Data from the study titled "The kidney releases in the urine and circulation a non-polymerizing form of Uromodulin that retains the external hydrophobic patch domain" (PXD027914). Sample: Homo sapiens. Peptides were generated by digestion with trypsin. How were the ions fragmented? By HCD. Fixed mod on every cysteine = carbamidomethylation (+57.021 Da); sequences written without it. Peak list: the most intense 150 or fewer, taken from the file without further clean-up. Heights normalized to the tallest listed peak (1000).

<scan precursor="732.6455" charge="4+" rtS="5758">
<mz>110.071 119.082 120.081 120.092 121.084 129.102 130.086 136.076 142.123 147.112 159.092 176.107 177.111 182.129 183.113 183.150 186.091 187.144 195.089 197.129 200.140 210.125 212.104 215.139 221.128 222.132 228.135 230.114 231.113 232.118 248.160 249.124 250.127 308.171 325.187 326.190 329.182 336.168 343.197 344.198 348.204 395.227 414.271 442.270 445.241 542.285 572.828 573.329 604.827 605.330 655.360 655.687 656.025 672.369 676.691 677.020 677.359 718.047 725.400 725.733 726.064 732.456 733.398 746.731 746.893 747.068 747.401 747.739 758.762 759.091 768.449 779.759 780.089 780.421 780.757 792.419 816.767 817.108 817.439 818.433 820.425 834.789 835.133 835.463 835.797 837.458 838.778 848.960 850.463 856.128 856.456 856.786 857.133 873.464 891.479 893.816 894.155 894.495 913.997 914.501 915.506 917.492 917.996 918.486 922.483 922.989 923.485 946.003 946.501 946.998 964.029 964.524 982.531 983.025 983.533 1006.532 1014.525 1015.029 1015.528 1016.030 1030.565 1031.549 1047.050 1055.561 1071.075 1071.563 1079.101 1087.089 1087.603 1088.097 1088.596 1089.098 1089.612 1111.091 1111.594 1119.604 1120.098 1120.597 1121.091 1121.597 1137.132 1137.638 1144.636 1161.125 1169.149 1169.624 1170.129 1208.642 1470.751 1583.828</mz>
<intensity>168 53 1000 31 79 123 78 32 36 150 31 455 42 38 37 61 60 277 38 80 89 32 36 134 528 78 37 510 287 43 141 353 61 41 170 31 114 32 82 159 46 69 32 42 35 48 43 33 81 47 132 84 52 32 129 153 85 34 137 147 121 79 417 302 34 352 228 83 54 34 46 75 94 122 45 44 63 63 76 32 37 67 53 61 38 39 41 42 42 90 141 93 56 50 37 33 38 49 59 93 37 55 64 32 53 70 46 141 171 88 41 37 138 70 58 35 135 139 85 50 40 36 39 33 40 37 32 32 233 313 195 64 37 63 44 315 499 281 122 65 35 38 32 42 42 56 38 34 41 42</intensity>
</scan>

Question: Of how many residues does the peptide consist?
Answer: Its length is 25 residues.

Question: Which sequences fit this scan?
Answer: FTITQVPIHGHLLFN[+0.9840]NTRPVM[+15.9949]VFTK
ID confidence: 95%
Competing matches: nothing close

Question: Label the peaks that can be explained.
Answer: imm(H) 110.071 | imm(F) 120.081 | imm(F) iso1 121.084 | y1-H2O 129.102 | y1-NH3 130.086 | y1 147.112 | TI-CO internal 187.144 | HG internal 195.089 | VP internal 197.129 | QV-CO internal 200.140 | TQ-H2O internal 212.104 | TI internal 215.139 | a2 221.128 | a2 iso1 222.132 | QV internal 228.135 | TQ internal 230.114 | b2-H2O 231.113 | b2-H2O iso1 232.118 | y2 248.160 | b2 249.124 | b2 iso1 250.127 | IHG internal 308.171 | QVP internal 325.187 | QVP internal iso1 326.190 | TQV internal 329.182 | ITQ internal 343.197 | b3-H2O 344.198 | PIH internal 348.204 | y3 395.227 | ITQV internal 442.270 | b4-H2O 445.241 | PIHGH internal 542.285 | y10-CH4SO^2 572.828 | y10-CH4SO^2 iso1 573.329 | y10^2 604.827 | y10^2 iso1 605.330 | b6-H2O 672.369 | y17^3 676.691 | y17^3 iso1 677.020 | y17^3 iso2 677.359 | y19^3 746.731 | y19^3 iso1 747.068 | y19^3 iso2 747.401 | y19^3 iso3 747.739 | y20^3 779.759 | y20^3 iso1 780.089 | y20^3 iso2 780.421 | y20^3 iso3 780.757 | y13^2 792.419 | y7-NH3 820.425 | y7 837.458 | y14^2 848.960 | y22^3 856.128 | y22^3 iso1 856.456 | y22^3 iso2 856.786 | y23^3 893.816 | y23^3 iso1 894.155 | y23^3 iso2 894.495 | y16-CH4SO^2 913.997 | y16-CH4SO^2 iso1 914.501 | b16^2 917.492 | b16^2 iso1 917.996 | y16^2 946.003 | y16^2 iso1 946.501 | y16^2 iso2 946.998 | y17-CH4SO^2 982.531 | y17-CH4SO^2 iso1 983.025 | y17-CH4SO^2 iso2 983.533 | y17^2 1014.525 | y17^2 iso1 1015.029 | y17^2 iso2 1015.528 | y17^2 iso3 1016.030 | y18^2 1071.075 | y19-CH4SO^2 1087.603 | y19-CH4SO^2 iso1 1088.097 | y19-CH4SO^2 iso2 1088.596 | y19-CH4SO^2 iso3 1089.098 | y19-NH3^2 1111.091 | y19-NH3^2 iso1 1111.594 | y19^2 1119.604 | y19^2 iso1 1120.098 | y19^2 iso2 1120.597 | y19^2 iso3 1121.091 | y20-CH4SO^2 1137.132 | y20-CH4SO^2 iso1 1137.638 | y20^2 1169.149 | y10 1208.642 | y12 1470.751 | y13 1583.828

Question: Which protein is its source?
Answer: FRAS1-related extracellular matrix protein 2 (FREM2, Q5SZK8), residues 1570 to 1594.